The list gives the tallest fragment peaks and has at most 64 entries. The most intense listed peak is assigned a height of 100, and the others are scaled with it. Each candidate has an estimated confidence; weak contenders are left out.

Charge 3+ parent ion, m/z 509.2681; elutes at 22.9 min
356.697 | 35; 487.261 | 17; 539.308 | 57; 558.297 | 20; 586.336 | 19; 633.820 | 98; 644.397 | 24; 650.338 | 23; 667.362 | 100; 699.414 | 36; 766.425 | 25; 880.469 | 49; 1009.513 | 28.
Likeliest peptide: LQQFENVQNLHR, probability 90%
PTMs: none; Elemental formula: C66H104N22O20; Calculated monoisotopic mass: 1524.7797 Da; Share of listed intensity explained: 72%; Cleavages seen: 5 of 11; Stretches of unproven order: L1-F4, N9-R12
Explained peaks: 539.308 is y4+, 633.820 is y10-H2O++, 650.338 is y5-NH3+, 667.362 is y5+, 766.425 is y6+, 880.469 is y7+, 1009.513 is y8+

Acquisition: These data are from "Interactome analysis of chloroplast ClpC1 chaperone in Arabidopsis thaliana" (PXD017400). The sample was sourced from Arabidopsis thaliana. In vivo substrate trapping of the chloroplast chaperone CLPC1 in Arabidopsis thaliana. Rosette leaf extracts from plants expressing STREPII-tagged CLPC1 wild type or a Walker B trap mutant were affinity purified and analysed by gel-slice LC-MS/MS to find enriched interactors. Sample details: material: rosette leaf, StrepTactin affinity eluate. The proteins had been digested by trypsin. MS used: Q Exactive.